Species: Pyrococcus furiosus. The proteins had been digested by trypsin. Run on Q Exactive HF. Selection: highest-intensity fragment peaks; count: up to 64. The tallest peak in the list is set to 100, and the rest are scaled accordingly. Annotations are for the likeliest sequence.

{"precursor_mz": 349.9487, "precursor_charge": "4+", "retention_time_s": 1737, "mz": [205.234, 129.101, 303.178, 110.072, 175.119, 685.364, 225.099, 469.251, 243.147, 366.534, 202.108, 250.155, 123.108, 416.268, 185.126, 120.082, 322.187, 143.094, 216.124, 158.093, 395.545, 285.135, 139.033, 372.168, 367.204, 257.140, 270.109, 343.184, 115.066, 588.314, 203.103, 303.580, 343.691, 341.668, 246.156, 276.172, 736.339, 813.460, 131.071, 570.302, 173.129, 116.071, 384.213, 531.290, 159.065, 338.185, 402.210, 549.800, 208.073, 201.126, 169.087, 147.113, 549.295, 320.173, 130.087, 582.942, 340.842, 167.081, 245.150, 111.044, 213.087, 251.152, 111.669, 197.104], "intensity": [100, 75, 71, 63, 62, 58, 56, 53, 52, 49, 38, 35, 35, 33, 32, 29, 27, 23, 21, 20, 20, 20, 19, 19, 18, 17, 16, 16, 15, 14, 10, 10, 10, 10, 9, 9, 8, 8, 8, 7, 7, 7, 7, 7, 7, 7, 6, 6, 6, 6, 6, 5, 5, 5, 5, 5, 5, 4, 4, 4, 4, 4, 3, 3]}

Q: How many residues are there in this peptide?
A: 13 amino acid residues.

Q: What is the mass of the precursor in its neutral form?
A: The m/z less the proton mass (1.00728), all multiplied by 4, is 1395.766 Da.

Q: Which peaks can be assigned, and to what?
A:
  175.12 y1 +R
  246.16 y2 +A
  303.18 y3 +G
  531.29 y5 +DL
  588.31 y6 +G
  685.36 y7 +P
  343.18 y7 2+
  813.46 y8 +K
  549.30 y10 2+ +HF
  366.53 y10 3+
  395.55 y11 3+ +S
  158.09 y1-NH3
  257.14 y5-H2O 2+
  570.30 y6-H2O
  270.11 internal-PGD
  320.17 internal-LSH-H2O
  338.19 internal-LSH
  372.17 internal-SHF
  110.07 imm(H)
  120.08 imm(F)
  549.80 y10 2+ iso1

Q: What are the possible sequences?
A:
#1 VLSHFKPGDLGAR (very strong)

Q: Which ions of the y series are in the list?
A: y1, y2, y3, y5, y6, y7, y8, y10 and y11.

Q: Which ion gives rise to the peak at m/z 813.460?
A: The annotation at m/z 813.460 is y8, which stands for the last 8 residues (KPGDLGAR), charge 1+.

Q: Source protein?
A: DNA-directed RNA polymerase subunit Rpo1N (rpoA1, A0A5C0XPL7), residues 788 to 800 (other genes whose proteins hold it: 1).

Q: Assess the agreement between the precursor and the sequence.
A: Calculated m/z 349.9478 implies an error of +2.4 ppm.